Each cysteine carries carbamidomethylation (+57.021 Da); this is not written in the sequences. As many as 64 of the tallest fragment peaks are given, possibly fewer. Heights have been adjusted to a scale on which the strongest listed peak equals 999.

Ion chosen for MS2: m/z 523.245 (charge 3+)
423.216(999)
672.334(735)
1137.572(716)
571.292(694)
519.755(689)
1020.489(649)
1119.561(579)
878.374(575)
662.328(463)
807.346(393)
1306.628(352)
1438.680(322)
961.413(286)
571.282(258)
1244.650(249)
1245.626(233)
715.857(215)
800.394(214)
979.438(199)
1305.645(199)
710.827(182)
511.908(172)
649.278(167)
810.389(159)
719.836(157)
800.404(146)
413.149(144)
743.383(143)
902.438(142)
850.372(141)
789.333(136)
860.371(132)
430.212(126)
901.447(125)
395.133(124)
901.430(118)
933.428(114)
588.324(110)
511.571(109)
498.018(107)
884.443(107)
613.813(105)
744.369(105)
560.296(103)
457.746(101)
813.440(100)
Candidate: EDWVHTGATFYNK
Confidence: firm, 99%
Modified residues: none
Monoisotopic mass: 1566.7103 Da
Matched intensity: 70%
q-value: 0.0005
Neutral mass: 1566.713 Da
Order taken from the database: F10-K13
Fragment ions:
b3-H2O 413.15
int(WVH) 423.22
y9²⁺ 519.76
y4 571.29
b5-H2O 649.28
y11²⁺ 662.33
y5 672.33
y12-H2O²⁺ 710.83
y12²⁺ 719.84
y6 743.38
y7 800.39
b7-H2O 807.35
b8-H2O 878.37
y8 901.45
b9-H2O 979.44
y9-H2O 1020.49
y10-H2O 1119.56
y10 1137.57
y11-H2O 1305.65
y11-NH3 1306.63
y12 1438.68

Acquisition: The sample was digested using trypsin. These spectra were measured on timsTOF HT.